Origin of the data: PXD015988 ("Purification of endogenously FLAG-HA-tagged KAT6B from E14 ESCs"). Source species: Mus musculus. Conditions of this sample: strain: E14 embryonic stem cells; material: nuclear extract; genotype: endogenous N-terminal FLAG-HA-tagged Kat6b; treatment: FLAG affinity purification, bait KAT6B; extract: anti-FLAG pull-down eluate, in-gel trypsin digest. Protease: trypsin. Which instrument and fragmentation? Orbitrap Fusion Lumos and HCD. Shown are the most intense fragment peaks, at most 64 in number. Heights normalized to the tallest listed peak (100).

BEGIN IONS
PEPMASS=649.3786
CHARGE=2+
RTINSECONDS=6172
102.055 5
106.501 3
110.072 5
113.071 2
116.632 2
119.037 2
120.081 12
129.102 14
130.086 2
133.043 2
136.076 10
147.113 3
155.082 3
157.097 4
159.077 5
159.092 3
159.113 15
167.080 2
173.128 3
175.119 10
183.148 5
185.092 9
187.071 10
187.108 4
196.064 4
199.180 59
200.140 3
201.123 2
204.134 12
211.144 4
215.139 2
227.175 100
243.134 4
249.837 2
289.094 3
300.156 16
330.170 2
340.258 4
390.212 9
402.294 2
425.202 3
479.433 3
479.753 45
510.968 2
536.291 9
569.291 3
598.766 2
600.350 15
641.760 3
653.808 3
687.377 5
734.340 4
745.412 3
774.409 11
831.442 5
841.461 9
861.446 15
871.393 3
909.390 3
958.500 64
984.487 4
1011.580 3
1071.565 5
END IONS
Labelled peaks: y1-H2O (129.102) | y1-NH3 (130.086) | y1 (147.113) | int. PS-CO (157.097) | imm. W (159.092) | int. PS-H2O (167.080) | int. LP-CO (183.148) | int. PS (185.092) | y2-NH3 (187.108) | a2 (199.180) | y2 (204.134) | int. LP (211.144) | b2 (227.175) | b3 (340.258) | y3 (390.212) | y9^2+ (479.753) | y10^2+ (536.291) | int. PSSSPL (569.291) | y5 (600.350) | y6 (687.377) | y7 (774.409) | y8 (861.446) | y9 (958.500)
Sequence: LLLPSSSPLWGK
Certainty: high
Modifications: none | Elemental formula: C62H100N14O16 | Theoretical neutral mass: 1296.7442 Da | Precursor mass error: -1.2 ppm | Cleavages seen: 9 of 11 | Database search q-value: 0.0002 | Source protein: Nucleolar complex protein 2 homolog (Noc2l, Q9WV70) | Residues: 235-246 | Organism: Mus musculus | Residues whose order the peaks leave open: P8-L9